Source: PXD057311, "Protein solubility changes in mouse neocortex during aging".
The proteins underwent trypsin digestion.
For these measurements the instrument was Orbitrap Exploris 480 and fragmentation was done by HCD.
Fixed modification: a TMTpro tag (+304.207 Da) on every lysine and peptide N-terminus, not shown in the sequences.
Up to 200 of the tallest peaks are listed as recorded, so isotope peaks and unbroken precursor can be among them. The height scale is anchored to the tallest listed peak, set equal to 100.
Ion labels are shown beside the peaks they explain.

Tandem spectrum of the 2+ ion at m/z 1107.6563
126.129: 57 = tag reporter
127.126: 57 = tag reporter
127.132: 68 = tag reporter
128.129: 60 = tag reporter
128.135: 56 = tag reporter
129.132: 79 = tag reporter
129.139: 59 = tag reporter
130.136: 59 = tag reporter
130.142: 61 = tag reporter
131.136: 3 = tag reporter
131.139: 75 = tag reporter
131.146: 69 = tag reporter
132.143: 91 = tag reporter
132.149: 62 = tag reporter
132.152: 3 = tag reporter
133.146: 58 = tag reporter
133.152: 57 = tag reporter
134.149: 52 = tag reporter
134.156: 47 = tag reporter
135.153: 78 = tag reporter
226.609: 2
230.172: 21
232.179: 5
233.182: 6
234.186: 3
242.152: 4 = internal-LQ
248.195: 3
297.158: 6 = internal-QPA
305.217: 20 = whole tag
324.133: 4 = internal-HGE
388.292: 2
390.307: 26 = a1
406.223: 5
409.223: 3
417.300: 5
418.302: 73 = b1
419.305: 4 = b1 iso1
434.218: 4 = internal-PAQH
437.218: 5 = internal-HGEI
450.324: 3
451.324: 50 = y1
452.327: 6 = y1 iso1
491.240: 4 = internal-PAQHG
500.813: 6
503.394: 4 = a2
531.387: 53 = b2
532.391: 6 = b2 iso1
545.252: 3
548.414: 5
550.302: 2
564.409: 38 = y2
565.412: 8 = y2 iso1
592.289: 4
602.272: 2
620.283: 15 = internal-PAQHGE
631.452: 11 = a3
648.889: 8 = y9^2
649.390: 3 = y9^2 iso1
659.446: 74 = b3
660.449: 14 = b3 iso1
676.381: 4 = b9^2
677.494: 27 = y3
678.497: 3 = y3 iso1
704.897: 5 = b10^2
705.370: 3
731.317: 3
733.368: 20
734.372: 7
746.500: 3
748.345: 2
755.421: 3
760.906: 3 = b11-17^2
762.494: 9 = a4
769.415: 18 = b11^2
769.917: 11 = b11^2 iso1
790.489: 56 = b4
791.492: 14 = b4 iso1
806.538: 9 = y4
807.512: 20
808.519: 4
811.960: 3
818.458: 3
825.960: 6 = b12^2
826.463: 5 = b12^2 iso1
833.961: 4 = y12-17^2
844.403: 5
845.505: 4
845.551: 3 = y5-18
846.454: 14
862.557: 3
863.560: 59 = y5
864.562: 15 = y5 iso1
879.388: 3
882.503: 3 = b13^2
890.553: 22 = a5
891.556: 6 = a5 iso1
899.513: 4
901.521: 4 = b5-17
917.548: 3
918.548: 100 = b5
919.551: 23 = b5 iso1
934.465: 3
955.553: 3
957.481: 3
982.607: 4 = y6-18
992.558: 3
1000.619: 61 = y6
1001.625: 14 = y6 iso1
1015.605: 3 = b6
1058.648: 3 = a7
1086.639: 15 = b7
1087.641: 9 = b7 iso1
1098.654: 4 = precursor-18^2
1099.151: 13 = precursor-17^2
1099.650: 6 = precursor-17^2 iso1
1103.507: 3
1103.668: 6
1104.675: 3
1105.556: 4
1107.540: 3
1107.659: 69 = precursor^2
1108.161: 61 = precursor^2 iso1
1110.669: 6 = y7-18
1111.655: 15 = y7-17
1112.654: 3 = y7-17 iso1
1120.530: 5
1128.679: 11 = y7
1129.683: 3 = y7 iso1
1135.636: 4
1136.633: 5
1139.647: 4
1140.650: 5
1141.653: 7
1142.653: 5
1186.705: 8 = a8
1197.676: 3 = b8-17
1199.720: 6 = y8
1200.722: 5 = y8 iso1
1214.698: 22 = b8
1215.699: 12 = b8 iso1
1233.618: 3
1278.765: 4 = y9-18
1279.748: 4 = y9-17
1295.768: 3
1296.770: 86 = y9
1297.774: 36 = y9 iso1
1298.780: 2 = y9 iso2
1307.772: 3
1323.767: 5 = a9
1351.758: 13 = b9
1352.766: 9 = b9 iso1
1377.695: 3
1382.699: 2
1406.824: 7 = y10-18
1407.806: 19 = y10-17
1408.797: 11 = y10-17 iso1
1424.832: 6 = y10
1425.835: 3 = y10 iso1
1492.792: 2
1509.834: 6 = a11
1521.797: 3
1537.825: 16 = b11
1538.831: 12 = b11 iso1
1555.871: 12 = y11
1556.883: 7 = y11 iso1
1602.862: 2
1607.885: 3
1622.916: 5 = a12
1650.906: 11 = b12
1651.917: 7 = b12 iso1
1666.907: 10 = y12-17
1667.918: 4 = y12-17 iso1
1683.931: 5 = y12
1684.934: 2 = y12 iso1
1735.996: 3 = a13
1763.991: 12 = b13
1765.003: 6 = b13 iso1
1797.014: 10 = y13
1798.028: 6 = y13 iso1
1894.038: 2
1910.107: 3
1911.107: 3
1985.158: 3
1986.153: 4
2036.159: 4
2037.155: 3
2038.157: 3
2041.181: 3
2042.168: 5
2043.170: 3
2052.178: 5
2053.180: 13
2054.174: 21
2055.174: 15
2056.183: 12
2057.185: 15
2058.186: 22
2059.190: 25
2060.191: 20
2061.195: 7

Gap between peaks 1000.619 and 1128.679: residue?
Observed 128.060, residue mass 128.059, matched to glutamine (Q).

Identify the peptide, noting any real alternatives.
LLQMQPAQHGEIIK
Confidence in the match: very strong, 99%

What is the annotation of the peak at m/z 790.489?
m/z 790.489 = b4; the first 4 residues (LLQM), charge 1+.

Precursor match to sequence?
The theoretical m/z is 1107.6498, which gives an error of +5.8 ppm.

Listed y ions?
y1, y2, y3, y4, y5, y6, y7, y8, y9, y10, y11, y12 and y13.

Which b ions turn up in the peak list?
b1, b2, b3, b4, b5, b6, b7, b8, b9, b10, b11, b12 and b13.